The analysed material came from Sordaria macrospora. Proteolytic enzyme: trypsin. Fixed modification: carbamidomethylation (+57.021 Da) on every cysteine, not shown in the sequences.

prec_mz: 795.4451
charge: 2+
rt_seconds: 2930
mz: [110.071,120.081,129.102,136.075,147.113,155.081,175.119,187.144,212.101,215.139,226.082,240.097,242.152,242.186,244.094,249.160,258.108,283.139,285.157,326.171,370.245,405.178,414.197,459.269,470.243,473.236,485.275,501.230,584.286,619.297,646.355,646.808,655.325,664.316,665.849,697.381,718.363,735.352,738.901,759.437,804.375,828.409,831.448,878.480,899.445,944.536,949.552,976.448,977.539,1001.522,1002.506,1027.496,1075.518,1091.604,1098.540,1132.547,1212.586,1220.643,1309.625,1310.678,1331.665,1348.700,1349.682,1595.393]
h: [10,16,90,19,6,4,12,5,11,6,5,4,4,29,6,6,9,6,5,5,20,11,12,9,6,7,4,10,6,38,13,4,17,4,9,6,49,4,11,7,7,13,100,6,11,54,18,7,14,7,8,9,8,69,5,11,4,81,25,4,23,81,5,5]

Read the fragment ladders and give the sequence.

The 2+ precursor ion, m/z 795.4451, has neutral mass 1588.876 Da.

y ladder (C-terminus first), start = water + proton (19.018):
y1 175.119: +156.101 = R
y? 459.269: +284.150 = tentatively Q + R, order unknown
y? 619.297: +160.028 = C(+57.02)
y? 718.363: +99.066 = V
y? 831.448: +113.085 = L/I
y? 944.536: +113.088 = L/I
y? 1091.604: +147.068 = F
y? 1220.643: +129.039 = E
y? 1348.700: +128.057 = Q
Delta mass, final y ion to intact peptide (MH+): 241.18 = tentatively K + L/I, order unknown

b ladder as read from the N-terminus, with a proton (1.007) as the base:
b2 242.186: +241.179 = tentatively K + L/I, order unknown
b3 370.245: +128.059 = Q
b5 646.355: +276.110 = tentatively E + F, order unknown
b6 759.437: +113.082 = L/I

These steps get as far as <241.179>QEFLLVC<284.150>R, leaving the gaps open. Any L could be I.

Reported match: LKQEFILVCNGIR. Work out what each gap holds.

LK accounts for the 241.179 gap (calc. 241.179).
NGI accounts for the 284.150 gap (calc. 284.148).
The peptide's calculated mass is 1588.876 Da.

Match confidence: very strong
Annotation: y1 +R = 175.119 | y4 +NGI = 459.269 | y5 +C = 619.297 | y6 +V = 718.363 | y7 +L = 831.448 | y8 +I = 944.536 | y9 +F = 1091.604 | y10 +E = 1220.643 | y11 +Q = 1348.700 | y12^2 +K = 738.901 | b2 +LK = 242.186 | b3 +Q = 370.245 | b5 +EF = 646.355 | b6 +I = 759.437 | y11-NH3 = 1331.665 | y11-H2O^2 = 665.849 | int QE-H2O = 240.097 | int QE = 258.108 | int NGI = 285.157 | int QEF = 405.178 | imm F = 120.081